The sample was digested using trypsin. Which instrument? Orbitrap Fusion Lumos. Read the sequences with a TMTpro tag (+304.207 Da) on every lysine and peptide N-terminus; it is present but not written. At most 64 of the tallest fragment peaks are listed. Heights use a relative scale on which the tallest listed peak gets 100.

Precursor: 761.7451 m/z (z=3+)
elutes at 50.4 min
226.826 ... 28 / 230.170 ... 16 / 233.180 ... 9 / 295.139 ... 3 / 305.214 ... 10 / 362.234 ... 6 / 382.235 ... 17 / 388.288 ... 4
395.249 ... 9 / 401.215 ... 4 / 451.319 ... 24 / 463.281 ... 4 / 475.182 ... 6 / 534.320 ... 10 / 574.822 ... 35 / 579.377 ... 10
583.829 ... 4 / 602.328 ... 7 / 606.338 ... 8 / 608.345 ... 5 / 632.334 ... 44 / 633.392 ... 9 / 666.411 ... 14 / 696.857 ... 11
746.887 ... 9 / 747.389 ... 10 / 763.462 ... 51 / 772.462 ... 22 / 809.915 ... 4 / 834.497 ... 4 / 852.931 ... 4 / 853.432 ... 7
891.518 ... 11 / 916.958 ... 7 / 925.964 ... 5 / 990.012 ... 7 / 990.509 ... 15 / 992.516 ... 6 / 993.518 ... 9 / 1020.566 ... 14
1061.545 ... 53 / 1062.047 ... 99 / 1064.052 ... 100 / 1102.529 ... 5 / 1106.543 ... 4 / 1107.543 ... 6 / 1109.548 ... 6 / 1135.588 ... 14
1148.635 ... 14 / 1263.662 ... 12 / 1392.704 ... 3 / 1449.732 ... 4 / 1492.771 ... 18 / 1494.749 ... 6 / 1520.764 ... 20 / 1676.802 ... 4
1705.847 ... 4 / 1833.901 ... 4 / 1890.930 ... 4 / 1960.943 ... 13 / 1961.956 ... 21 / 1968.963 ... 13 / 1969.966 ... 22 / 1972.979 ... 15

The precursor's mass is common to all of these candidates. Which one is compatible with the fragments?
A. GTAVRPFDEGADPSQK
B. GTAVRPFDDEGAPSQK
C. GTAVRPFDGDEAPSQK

Option: B; peptide: GTAVRPFDDEGAPSQK. Compare the matched b and y ions: 17 for A, 25 for B and 19 for C.

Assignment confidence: confident, 99%
Peak identities: 451.319: y1, 579.377: y2, 666.411: y3, 763.462: y4, 382.235: y4++, 834.497: y5, 891.518: y6, 1020.566: y7, 1135.588: y8, 1494.749: y11, 362.234: b1, 463.281: b2, 534.320: b3, 633.392: b4, 395.249: b5++, 1148.635: b8, 574.822: b8++, 1263.662: b9, 632.334: b9++, 1392.704: b10, 696.857: b10++, 1449.732: b11, 1520.764: b12, 852.931: b14++, 916.958: b15++, 772.462: b5-NH3, 1492.771: a12, 475.182: internal PFDD, 305.214: whole tag, 853.432: b14++ isotope